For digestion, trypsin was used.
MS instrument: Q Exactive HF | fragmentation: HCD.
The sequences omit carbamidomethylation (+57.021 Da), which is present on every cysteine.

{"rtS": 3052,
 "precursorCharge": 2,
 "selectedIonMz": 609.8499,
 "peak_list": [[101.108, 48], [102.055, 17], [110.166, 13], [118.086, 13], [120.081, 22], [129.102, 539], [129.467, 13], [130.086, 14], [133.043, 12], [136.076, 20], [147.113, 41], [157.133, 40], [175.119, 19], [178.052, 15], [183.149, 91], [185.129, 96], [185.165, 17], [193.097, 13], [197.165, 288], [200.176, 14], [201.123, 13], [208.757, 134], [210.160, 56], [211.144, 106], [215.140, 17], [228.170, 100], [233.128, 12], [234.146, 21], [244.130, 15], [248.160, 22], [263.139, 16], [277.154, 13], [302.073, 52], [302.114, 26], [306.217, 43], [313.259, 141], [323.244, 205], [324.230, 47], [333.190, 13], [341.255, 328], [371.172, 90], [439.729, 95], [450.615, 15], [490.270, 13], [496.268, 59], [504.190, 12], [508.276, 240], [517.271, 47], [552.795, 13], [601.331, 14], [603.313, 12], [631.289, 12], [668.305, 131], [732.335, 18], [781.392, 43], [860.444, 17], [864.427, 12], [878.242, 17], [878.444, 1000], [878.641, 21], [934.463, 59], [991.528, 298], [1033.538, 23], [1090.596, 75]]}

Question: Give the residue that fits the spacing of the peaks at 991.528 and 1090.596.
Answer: Taking the difference yields 99.068, in agreement with valine (V), residue mass 99.068.

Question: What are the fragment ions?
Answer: 101.11 is a1, 129.10 is y1-H2O, 130.09 is y1-NH3, 133.04 is Imm-C(cam), 136.08 is Imm-Y, 147.11 is y1, 200.18 is a2, 210.16 is b2-H2O, 211.14 is b2-NH3, 228.17 is b2, 248.16 is y2, 313.26 is a3, 323.24 is b3-H2O, 324.23 is b3-NH3, 341.26 is b3, 371.17 is internal PIC, 439.73 is y7++, 490.27 is y4-H2O, 496.27 is y8++, 508.28 is y4, 601.33 is prec-NH3++, 631.29 is internal PICPY, 668.31 is y5, 732.34 is internal PICPYT, 781.39 is y6, 878.44 is y7, 991.53 is y8, 1090.60 is y9

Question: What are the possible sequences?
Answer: KVIPICPYTK
Confidence in the match: near certain
Runners-up: none